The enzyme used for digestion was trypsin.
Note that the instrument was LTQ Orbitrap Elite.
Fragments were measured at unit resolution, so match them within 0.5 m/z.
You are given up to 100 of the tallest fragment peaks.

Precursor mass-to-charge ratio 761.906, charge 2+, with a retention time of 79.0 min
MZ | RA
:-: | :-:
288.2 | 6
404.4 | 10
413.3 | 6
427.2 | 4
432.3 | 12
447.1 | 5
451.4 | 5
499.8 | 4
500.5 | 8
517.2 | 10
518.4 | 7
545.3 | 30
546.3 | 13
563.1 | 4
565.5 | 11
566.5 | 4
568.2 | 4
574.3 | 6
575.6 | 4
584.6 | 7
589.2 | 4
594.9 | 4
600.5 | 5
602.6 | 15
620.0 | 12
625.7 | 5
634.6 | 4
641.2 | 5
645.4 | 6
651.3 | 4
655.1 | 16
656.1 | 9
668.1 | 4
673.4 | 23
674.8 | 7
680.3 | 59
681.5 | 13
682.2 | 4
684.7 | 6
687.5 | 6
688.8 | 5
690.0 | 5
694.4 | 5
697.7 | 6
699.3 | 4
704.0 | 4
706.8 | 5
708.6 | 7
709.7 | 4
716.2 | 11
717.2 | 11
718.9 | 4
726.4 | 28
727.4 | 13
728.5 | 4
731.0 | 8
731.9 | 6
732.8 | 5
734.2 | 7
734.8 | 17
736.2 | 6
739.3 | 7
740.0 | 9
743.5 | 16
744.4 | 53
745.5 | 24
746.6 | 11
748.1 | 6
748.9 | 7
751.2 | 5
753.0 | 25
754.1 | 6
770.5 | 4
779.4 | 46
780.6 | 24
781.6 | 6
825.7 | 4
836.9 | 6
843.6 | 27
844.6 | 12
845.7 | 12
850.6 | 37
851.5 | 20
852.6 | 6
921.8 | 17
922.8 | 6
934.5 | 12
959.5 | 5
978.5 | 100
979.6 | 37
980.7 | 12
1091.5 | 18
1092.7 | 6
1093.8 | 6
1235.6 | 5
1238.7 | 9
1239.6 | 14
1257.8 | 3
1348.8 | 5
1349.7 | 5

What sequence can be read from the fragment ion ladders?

Since the precursor at m/z 761.906 has charge 2+, its neutral mass is 1521.797 Da.

For the y series, read from the C-terminus and start from water plus a proton (19.018):
y2 288.2: +269.2 = possibly L/I + R
y3 451.4: +163.2 = Y
y4 565.5: +114.1 = N
y5 680.3: +114.8 = D
y6 779.4: +99.1 = V
y7 850.6: +71.2 = A
y(n) 978.5: +127.9 = possibly K/Q, or A + G
y(n) 1091.5: +113.0 = L/I
y(n) 1238.7: +147.2 = F
End of the y ladder to MH+: 284.1 = possibly F + H, or H + M(+15.99), or K/Q + R

Stepping through the b ions from the N-terminus, beginning from a proton (1.007):
b(n) 432.3: +431.3 = residues not identified by this step
b(n) 545.3: +113.0 = L/I
b(n) 673.4: +128.1 = possibly K/Q, or A + G
b(n) 744.4: +71.0 = A
b(n) 843.6: +99.2 = V
b(n) 1235.6: +392.0 = residues not identified by this step
b(n) 1348.8: +113.2 = L/I
What is left from the last b ion to MH+ less water: 156.0 = R

These steps get as far as {284.1}FL{128.1}AVDNYLR, leaving the gaps open. L stands for leucine or isoleucine, which have the same mass.

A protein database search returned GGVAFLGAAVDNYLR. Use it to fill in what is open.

284.1 = GGVA (calculated 284.148)
128.1 = GA (calculated 128.059)
Its calculated mass is 1521.794 Da, and the precursor gives 1521.797.

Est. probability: 0.99
Fragment ions:
288.2 y2
451.4 y3
565.5 y4
680.3 y5
779.4 y6
850.6 y7
978.5 y9
1091.5 y10
1238.7 y11
620.0 y11²⁺
432.3 b5
545.3 b6
673.4 b8
744.4 b9
843.6 b10
1235.6 b13
1348.8 b14
726.4 b9-H2O
517.2 a6
574.3 a7
645.4 a8
753.0 precursor-H2O²⁺
566.5 y4+i
681.5 y5+i
727.4 b9-H2O+i
745.5 b9+i
780.6 y6+i
844.6 b10+i
851.5 y7+i
979.6 y9+i
1349.7 b14+i